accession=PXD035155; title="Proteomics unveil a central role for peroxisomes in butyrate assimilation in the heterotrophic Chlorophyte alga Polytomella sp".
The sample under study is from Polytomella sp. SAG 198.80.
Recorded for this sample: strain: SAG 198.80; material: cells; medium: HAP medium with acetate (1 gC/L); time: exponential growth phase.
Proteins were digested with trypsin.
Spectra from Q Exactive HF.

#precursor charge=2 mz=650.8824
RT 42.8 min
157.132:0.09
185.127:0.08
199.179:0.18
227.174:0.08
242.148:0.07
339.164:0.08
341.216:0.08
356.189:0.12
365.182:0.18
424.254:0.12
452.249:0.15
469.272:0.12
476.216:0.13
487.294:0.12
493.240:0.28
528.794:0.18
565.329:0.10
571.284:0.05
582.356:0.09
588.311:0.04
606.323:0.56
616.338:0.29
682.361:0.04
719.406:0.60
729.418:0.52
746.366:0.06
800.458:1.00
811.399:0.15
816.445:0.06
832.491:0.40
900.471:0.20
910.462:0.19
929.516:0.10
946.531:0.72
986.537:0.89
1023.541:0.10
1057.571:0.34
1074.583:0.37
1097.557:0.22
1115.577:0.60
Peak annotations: 365.182 y(3); 493.240 y(4); 606.323 y(5); 719.406 y(6); 832.491 y(7); 946.531 y(8); 1074.583 y(9); 227.174 b(2); 469.272 b(4); 582.356 b(5); 476.216 y(4)-NH3; 588.311 y(5)-H2O; 1057.571 y(9)-NH3; 528.794 y(9)-H2O++; 452.249 b(4)-NH3; 565.329 b(5)-NH3; 199.179 a(2); 242.148 internal LQ; 341.216 internal NLL; 356.189 internal LQN
What it could be:
* LLQNLLIQSMK	secure, 99%
PTMs: none
Formula: C58H105N15O16S
Precursor mass error: -6.3 ppm
Matched intensity: 49%
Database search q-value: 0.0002
Likely co-fragmented peptide: AIEWAIENVVR (2+), giving 185.127 b(2); 487.294 y(4); 571.284 b(5); 616.338 y(5); 729.418 y(6); 800.458 y(7); 986.537 y(8); 1115.577 y(9)